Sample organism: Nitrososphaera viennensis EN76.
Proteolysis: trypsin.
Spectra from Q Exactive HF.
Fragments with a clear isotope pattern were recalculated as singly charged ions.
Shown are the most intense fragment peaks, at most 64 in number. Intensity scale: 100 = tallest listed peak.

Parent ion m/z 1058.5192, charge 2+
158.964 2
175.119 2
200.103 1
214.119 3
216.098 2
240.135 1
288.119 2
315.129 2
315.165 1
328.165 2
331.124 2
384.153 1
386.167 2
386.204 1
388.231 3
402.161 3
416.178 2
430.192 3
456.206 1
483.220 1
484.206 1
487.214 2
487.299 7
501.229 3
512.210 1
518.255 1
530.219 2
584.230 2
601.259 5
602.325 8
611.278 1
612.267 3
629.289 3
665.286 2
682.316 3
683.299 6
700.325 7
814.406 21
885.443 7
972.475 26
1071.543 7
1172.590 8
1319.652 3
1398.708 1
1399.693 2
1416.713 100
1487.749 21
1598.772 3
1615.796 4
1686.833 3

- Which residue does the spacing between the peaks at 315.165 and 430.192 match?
  The observed gap, 115.027, agrees with the residue mass of aspartate (D), 115.027.

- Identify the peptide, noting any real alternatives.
  VNTDAQAPFTVSAPDDVNVR (prob. 99%)

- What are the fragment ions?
  1416.713: y_13, 972.475: y_9, 1487.749: y_14, 814.406: y_7, 1172.590: y_11, 602.325: y_5, 487.299: y_4, 700.325: b_7, 885.443: y_8, 1071.543: y_10, 683.299: b_7-NH3, 1615.796: y_15, 402.161: NTDA internal, 629.289: b_6, 682.316: b_7-H2O, 388.231: y_3, 501.229: b_5, 1319.652: y_12, 1598.772: y_15-NH3, 214.119: b_2, 430.192: b_4, 612.267: b_6-NH3, 1686.833: y_16, 216.098: NT internal, 175.119: y_1, 288.119: TDA internal, 331.124: NTD internal, 1399.693: b_14, 315.129: DAQ internal, 386.167: DAQA internal, 416.178: TDAQ internal, 315.165: b_3, 200.103: AQ internal, 483.220: b_5-H2O, 1398.708: y_13-H2O, 484.206: b_5-NH3, 611.278: b_6-H2O